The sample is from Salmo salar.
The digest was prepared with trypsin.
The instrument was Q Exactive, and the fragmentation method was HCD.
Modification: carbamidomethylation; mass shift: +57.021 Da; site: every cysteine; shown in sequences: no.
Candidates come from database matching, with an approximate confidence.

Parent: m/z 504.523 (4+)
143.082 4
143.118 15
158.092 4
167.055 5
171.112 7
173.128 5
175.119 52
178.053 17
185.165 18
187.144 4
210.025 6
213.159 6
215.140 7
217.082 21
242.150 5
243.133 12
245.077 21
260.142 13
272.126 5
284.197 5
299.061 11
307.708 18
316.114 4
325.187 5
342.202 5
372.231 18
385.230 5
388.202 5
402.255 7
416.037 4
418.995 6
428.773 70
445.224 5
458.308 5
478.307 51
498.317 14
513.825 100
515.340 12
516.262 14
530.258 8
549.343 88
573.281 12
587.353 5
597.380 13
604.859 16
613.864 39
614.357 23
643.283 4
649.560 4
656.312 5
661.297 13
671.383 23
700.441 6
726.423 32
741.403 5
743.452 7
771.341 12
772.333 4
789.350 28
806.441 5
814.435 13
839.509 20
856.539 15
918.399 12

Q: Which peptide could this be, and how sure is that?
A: GAMKGAGTDEAAVIEVLARR, 99%

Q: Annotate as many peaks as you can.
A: internal AA = 143.082, internal AV-CO = 143.118, y1-NH3 = 158.092, internal AV = 171.112, y1 = 175.119, internal VI-CO = 185.165, internal VI = 213.159, internal IE-CO = 215.140, internal TD = 217.082, internal AAV = 242.150, internal IE = 243.133, internal DE = 245.077, internal MK = 260.142, internal EAA = 272.126, internal AVI = 284.197, y5 2+ = 307.708, internal DEA = 316.114, internal VIE = 342.202, y6 2+ = 372.231, y3-NH3 = 385.230, b4 = 388.202, y3 = 402.255, y7 2+ = 428.773, b5 = 445.224, y8 2+ = 478.307, y4-NH3 = 498.317, y9 2+ = 513.825, y4 = 515.340, b6 = 516.262, y10 2+ = 549.343, b7 = 573.281, y5-NH3 = 597.380, y11-H2O 2+ = 604.859, y11 2+ = 613.864, b8-H2O = 656.312, y12 2+ = 671.383, y6-NH3 = 726.423, y14-H2O 2+ = 741.403, y6 = 743.452, b9-H2O = 771.341, b9-NH3 = 772.333, b9 = 789.350, y16 2+ = 814.435, y7-NH3 = 839.509, y7 = 856.539, b10 = 918.399

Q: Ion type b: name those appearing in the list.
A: b4, b5, b6, b7, b9 and b10.

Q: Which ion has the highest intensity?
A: mz=513.825; ion=y9 2+; description=the last 9 residues (AVIEVLARR), charge 2+